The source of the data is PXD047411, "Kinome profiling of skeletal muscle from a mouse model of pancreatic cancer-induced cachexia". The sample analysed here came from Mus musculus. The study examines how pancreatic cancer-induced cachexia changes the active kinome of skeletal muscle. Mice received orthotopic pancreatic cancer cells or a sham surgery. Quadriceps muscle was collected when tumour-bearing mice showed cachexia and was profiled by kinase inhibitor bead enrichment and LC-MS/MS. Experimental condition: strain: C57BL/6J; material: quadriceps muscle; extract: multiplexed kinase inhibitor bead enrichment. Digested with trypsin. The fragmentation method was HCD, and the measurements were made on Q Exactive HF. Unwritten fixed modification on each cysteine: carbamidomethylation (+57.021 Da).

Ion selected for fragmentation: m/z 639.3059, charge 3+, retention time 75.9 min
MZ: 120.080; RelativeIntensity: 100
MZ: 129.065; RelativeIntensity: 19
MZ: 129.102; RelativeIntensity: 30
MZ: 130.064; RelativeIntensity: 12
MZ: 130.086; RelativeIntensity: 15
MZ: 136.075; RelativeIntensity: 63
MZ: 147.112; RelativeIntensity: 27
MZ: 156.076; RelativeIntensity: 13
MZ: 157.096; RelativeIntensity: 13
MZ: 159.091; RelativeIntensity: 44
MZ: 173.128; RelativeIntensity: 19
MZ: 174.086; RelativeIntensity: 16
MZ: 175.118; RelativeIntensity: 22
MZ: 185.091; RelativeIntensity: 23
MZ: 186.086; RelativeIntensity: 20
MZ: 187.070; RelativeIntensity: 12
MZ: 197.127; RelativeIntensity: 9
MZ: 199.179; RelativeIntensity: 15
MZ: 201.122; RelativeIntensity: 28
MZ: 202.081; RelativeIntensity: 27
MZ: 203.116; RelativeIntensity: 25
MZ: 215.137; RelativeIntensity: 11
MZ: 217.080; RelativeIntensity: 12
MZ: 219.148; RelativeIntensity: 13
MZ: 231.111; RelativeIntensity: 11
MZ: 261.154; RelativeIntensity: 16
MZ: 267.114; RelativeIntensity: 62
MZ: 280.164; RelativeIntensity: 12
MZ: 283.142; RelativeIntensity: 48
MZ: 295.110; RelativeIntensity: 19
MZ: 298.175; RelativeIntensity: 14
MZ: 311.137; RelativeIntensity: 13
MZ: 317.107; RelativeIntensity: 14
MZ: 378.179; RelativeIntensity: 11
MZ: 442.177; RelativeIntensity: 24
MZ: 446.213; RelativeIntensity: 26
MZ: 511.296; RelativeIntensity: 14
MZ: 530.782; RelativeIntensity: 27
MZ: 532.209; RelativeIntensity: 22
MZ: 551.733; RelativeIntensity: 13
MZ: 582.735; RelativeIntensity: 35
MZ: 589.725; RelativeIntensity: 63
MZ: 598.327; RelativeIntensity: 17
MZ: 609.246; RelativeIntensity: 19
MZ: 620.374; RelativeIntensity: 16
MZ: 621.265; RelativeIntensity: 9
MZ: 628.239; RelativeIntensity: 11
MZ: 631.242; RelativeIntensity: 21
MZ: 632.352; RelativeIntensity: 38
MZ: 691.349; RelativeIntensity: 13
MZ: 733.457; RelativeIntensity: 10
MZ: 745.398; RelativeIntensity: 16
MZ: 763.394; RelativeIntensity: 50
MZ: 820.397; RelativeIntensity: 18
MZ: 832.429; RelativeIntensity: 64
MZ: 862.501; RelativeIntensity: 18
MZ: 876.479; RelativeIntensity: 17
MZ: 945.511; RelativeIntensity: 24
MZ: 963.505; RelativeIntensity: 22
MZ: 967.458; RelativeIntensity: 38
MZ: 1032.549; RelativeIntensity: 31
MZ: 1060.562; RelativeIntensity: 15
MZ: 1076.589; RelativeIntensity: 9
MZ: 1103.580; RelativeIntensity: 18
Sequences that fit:
  M[Oxidation]FFGEGQASLSFSHLNK - 99%
Calculated monoisotopic mass: 1914.8934 Da
Source protein: Myomesin 2 (Myom2, Q14BI5)
Protein positions: 331-347
Residues whose order the peaks leave open: M1-F2, G4-E5, G6-Q7, H14-L15
Matched peaks: imm F (120.080), y7 (832.429), a2 (267.114), y9 (1032.549), y1-H2O (129.102), y1 (147.112), y8 (945.511), b3 (442.177), b2 (295.110), y10 (1103.580), y5 (598.327), y2 (261.154), y6 (745.398), y1-NH3 (130.086), y4 (511.296), b5 (628.239), b3-CH4SO (378.179), b2-CH4SO (231.111), b6-CH4SO (621.265)
Likely co-fragmented peptide: NSDVEIFAVGVK (2+, m/z 639.34): b2 (202.081), b3 (317.107), y6 (620.374), y7 (733.457), y8 (862.501), y10 (1076.589)